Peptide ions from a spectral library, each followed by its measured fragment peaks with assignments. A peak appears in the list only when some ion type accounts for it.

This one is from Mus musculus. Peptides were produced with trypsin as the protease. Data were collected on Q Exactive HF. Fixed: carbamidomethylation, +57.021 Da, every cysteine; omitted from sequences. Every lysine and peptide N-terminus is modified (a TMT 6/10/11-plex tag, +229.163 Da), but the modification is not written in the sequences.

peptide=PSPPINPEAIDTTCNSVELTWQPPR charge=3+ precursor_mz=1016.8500
175.119=27 (y1); 230.171=100 (whole tag); 255.146=11 (y2-NH3); 272.172=6 (y2); 298.140=20 (internal PEA); 351.215=5 (y3-H2O);
352.199=17 (y3-NH3); 369.225=66 (y3); 386.261=6 (a2); 414.256=29 (b2); 422.240=6 (internal PPIN); 497.284=12 (y4);
526.253=6 (internal PEAID); 683.363=11 (y5); 693.452=13 (a5); 721.446=31 (b5); 784.412=18 (y6); 807.496=8 (a6);
835.490=78 (b6); 897.495=10 (y7); 1026.536=14 (y8); 1061.588=13 (b8); 1125.605=6 (y9); 1132.625=16 (b9);
1212.639=5 (y10); 1245.708=7 (b10); 1326.682=5 (y11); 1360.734=7 (b11)
P(correct): 0.99

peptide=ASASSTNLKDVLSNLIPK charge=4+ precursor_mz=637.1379
202.083=2 (internal SN); 230.171=46 (whole tag); 237.168=13 (y2^2+); 301.208=6 (b1); 315.167=4 (internal LSN); 376.276=41 (y1);
388.240=5 (b2); 459.279=10 (b3); 473.295=5 (internal KD); 473.329=100 (y2); 546.309=6 (b4); 586.412=4 (y3);
615.329=2 (b5-H2O); 633.344=5 (b5); 659.892=4 (b9^2+); 700.423=2 (internal NLKD); 708.895=4 (b10-NH3^2+); 717.405=42 (b10^2+);
766.940=16 (b11^2+); 823.480=6 (b12^2+); 848.434=9 (b7); 857.994=2 (b13-H2O^2+); 858.494=4 (b13-H2O^2+ iso1); 866.997=2 (b13^2+);
915.010=4 (b14-H2O^2+); 924.019=14 (b14^2+)
P(correct): 0.99

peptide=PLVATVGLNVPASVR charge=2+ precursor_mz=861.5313
141.102=5 (internal PA-CO); 143.118=9 (internal VA-CO); 158.093=7 (y1-NH3); 159.113=4 (internal SV-CO); 169.098=10 (internal PA); 171.113=4 (internal VA);
175.119=29 (y1); 187.108=5 (internal SV); 230.171=100 (whole tag); 238.119=5 (internal PAS-H2O); 256.130=8 (internal PAS); 274.188=4 (y2);
285.156=4 (internal GLN); 327.223=5 (b1); 344.194=4 (y3-NH3); 355.198=4 (internal VPAS); 384.225=4 (internal VGLN); 412.313=29 (a2);
440.308=47 (b2); 511.381=15 (a3); 512.283=17 (y5-NH3); 529.310=17 (y5); 539.376=29 (b3); 610.413=18 (b4);
628.381=5 (y6); 693.453=7 (b5-H2O); 711.462=17 (b5); 725.396=4 (y7-NH3); 792.526=5 (b6-H2O); 810.532=6 (b6);
867.553=16 (b7); 912.530=10 (y9); 980.636=5 (b8); 1011.592=6 (y10); 1094.682=8 (b9); 1112.644=10 (y11);
1183.681=21 (y12); 1193.746=3 (b10); 1282.750=12 (y13); 1395.825=3 (y14); 1396.838=5 (y14 iso1)
P(correct): 0.99